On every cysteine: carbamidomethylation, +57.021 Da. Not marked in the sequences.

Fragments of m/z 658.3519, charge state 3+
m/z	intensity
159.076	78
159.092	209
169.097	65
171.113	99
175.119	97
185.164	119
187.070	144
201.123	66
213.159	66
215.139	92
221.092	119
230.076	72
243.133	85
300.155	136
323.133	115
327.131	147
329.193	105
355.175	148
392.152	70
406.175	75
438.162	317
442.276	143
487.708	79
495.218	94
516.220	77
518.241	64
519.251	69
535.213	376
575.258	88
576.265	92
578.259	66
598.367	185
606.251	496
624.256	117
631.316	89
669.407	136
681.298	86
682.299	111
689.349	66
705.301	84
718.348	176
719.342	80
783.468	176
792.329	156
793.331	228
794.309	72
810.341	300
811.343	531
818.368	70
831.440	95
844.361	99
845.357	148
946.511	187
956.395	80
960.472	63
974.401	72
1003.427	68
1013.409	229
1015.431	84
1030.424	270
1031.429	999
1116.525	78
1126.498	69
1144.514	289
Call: LDGETLDVAIYNAGVIGPR
Est. probability: 90%
Molecular formula: C87H141N23O29
Theoretical neutral mass: 1972.0266 Da
Mass error: +3.7 ppm
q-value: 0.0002
Organism: Cupriavidus metallidurans
Order not shown by the fragments: L1-I10, Y11-N12, G14-V15, G17-P18
Peak assignments:
mz,ion
175.12,y1
201.12,a2
329.19,y3
442.28,y4
598.37,y6
669.41,y7
946.51,y9
Likely co-fragmented peptide: GELVSAIAAEAELSNAAAER (3+, m/z 658.00): b2 187.07, b3 300.16, y6 631.32, y7 718.35, y9 960.47

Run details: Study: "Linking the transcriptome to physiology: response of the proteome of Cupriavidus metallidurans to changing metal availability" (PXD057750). The specimen is from Cupriavidus metallidurans CH34. Protease: trypsin. The instrument was Orbitrap Exploris 480, and the fragmentation method was HCD.